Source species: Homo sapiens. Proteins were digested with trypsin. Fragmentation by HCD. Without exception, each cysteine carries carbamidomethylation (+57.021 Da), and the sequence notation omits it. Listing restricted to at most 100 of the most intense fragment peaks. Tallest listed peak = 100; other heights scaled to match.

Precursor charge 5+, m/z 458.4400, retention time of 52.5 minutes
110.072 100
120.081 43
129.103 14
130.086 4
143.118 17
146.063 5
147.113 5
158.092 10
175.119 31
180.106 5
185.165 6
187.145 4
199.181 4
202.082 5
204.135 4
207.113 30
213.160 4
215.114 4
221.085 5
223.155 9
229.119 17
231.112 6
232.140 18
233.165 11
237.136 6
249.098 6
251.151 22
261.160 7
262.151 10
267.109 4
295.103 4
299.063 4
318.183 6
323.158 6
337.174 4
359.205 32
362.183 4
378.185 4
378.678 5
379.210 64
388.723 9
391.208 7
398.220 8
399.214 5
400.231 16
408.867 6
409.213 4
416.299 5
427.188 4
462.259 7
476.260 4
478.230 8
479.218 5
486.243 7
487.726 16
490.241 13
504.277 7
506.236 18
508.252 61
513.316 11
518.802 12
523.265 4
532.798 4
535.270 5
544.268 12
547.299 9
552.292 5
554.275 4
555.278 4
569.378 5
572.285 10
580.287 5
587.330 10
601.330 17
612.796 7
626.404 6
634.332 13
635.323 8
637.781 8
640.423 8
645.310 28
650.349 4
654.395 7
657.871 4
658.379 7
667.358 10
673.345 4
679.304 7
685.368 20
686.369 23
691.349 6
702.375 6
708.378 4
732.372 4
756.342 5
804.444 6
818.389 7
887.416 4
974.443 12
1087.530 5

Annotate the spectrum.
mz,ion
175.119,y1 +R
232.140,y2 +G
379.210,y3 +F
508.252,y4 +E
645.310,y5 +H
323.158,y5^2+
887.416,y7 +NQ
974.443,y8 +S
487.726,y8^2+
1087.530,y9 +L
544.268,y9^2+
612.796,y10^2+ +H
408.867,y10^3+
552.292,y14^3+
685.368,y17^3+ +RDK
391.208,b3 +SFR
506.236,b4 +D
634.332,b5 +K
691.349,b6 +G
804.444,b7 +I
476.260,b8^2+ +F
532.798,b9^2+ +L
601.330,b10^2+ +H
657.871,b11^2+ +L
158.092,y1-17
215.114,y2-17
362.183,y3-17
490.241,y4-18
756.342,y6-17
378.185,y6-18^2+
378.678,y6-17^2+
479.218,y8-17^2+
535.270,y9-18^2+
673.345,b6-18
337.174,b6-18^2+
207.113,a2
202.082,internal SN
223.155,internal LH-28
233.165,internal IF-28
249.098,internal HE-18
251.151,internal LH
261.160,internal IF
267.109,internal HE
318.183,internal GIF
398.220,internal FLH
400.231,internal RDK
547.299,internal FRDK
110.072,imm(H)
120.081,imm(F)

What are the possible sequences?
  SFRDKGIFLHLSNQHEFGR (99%)

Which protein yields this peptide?
Multifunctional procollagen lysine hydroxylase and glycosyltransferase LH3 (PLOD3, O60568), residues 496 to 514.

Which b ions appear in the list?
b3, b4, b5, b6, b7, b8, b9, b10 and b11.

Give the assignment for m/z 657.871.
The ion b11^2+ accounts for m/z 657.871: the first 11 residues (SFRDKGIFLHL), charge 2+.

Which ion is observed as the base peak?
mz=110.072; ion=imm(H); description=the immonium ion of histidine